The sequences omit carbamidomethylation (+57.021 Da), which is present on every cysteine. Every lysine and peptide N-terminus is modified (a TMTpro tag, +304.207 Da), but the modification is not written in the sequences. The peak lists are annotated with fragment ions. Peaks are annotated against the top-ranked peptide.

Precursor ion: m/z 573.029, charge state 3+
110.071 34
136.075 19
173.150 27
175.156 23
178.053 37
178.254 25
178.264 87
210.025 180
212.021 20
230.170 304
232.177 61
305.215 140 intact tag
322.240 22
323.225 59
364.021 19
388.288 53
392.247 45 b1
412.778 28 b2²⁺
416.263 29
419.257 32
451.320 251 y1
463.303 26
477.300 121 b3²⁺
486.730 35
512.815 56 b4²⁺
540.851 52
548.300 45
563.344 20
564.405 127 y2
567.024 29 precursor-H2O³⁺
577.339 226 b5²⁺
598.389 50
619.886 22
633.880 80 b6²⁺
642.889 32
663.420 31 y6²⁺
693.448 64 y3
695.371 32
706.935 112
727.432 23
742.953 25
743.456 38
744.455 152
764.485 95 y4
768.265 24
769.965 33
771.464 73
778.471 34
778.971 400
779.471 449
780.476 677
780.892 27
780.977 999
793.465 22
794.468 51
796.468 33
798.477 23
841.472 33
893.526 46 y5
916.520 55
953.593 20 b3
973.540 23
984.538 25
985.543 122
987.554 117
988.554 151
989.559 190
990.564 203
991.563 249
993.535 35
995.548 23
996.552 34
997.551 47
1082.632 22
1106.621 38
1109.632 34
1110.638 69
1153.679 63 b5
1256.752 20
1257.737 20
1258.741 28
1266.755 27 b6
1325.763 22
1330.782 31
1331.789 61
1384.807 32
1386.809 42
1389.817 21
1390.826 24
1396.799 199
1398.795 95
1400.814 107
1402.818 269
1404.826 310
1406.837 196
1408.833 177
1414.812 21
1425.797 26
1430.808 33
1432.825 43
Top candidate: SKEAEIK [0.90]
Formula: C58[13C]21H136N12[15N]6O22 | Calculated monoisotopic mass: 1716.0603 Da | Measured neutral mass: 1716.065 Da | Residues whose order the peaks leave open: none

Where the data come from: Origin (species): Mus musculus. Proteins were subjected to digestion with trypsin. Fragmentation was carried out by HCD, with Orbitrap Fusion Lumos as the instrument.